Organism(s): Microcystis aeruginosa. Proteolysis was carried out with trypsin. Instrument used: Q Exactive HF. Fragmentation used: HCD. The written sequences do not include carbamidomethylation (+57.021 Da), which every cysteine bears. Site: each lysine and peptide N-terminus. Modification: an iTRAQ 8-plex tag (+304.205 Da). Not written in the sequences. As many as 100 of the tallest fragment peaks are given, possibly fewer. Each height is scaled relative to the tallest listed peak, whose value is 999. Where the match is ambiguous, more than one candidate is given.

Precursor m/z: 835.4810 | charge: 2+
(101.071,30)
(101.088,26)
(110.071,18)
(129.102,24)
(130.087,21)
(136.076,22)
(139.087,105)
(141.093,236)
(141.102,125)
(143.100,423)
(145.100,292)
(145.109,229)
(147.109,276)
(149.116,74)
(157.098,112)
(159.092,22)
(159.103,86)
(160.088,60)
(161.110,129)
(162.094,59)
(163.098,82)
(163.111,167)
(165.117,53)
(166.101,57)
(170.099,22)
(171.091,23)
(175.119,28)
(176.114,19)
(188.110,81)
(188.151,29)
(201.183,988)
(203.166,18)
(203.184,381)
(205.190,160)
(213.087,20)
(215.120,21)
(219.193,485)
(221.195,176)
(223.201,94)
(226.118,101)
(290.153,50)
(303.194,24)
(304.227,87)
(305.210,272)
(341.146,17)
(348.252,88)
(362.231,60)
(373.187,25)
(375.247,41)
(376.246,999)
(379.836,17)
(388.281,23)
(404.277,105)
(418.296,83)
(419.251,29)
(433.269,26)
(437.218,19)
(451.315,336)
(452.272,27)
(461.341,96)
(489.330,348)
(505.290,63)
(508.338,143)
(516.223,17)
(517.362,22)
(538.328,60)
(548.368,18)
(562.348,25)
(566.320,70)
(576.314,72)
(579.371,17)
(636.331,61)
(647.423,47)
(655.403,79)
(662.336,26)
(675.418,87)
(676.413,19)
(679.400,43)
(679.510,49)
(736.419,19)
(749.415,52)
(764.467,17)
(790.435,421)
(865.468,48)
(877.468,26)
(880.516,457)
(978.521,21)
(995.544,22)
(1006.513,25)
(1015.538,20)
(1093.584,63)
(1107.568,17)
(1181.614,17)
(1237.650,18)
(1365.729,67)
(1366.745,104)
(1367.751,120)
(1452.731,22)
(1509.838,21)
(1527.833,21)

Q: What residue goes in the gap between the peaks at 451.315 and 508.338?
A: The observed gap, 57.023, agrees with the residue mass of glycine (G), 57.021.

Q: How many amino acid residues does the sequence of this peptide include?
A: 9 residues in total.

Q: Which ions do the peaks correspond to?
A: 451.315 y1 +K, 508.338 y2 +G, 655.403 y3 +F, 880.516 y5 +PQ, 995.544 y6 +D, 1181.614 y7 +W, 376.246 b1 +A, 489.330 b2 +I, 675.418 b3 +W, 790.435 b4 +D, 1015.538 b6 +PQ, 978.521 y6-17, 348.252 a1, 461.341 a2, 647.423 a3, 373.187 internal PQF, 101.071 Q immonium, 159.092 W immonium, 305.210 tag ion

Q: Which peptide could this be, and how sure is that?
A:
* AIWDPQFGK (prob. 99%)

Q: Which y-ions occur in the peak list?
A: y1, y2, y3, y5, y6 and y7.

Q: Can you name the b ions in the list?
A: b1, b2, b3, b4 and b6.

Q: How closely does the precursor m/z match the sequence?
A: The error is +1.5 ppm relative to the theoretical m/z of 835.4797.